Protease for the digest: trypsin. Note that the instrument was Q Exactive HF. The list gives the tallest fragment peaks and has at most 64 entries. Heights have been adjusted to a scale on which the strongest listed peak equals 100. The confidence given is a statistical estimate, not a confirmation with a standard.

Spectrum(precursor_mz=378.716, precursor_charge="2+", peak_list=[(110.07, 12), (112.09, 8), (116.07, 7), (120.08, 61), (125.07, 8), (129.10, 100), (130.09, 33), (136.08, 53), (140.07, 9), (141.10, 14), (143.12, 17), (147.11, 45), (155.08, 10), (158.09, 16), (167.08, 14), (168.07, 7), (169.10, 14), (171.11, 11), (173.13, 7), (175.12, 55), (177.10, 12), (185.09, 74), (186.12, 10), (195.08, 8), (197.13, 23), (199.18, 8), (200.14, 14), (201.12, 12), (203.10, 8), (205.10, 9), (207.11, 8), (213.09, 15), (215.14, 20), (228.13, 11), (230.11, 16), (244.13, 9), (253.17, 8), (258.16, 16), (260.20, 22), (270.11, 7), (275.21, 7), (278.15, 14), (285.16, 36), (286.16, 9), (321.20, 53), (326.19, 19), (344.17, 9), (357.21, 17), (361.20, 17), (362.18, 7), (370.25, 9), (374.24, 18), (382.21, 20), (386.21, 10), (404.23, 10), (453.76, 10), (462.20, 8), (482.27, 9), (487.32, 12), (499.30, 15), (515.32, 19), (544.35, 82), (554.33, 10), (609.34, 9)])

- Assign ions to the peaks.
  147.11 [y(1) +K], 260.20 [y(2) +L], 374.24 [y(3) +N], 487.32 [y(4) +L], 544.35 [y(5) +G], 321.20 [y(6)(2+) +P], 213.09 [b(2) +DP], 270.11 [b(3) +G], 129.10 [y(1)-H2O], 130.09 [y(1)-NH3], 357.21 [y(3)-NH3], 195.08 [b(2)-H2O], 185.09 [a(2)], 285.16 [int(GLN)], 382.21 [int(PGLN)]

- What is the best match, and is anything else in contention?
  DPGLNLK, 99%

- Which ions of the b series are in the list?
  b2 and b3.

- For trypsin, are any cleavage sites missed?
  No site was missed.

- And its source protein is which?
  Carbohydrate sulfotransferase 7 (CHST7, Q9NS84), residues 266 to 272.

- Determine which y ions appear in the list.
  y1, y2, y3, y4, y5 and y6.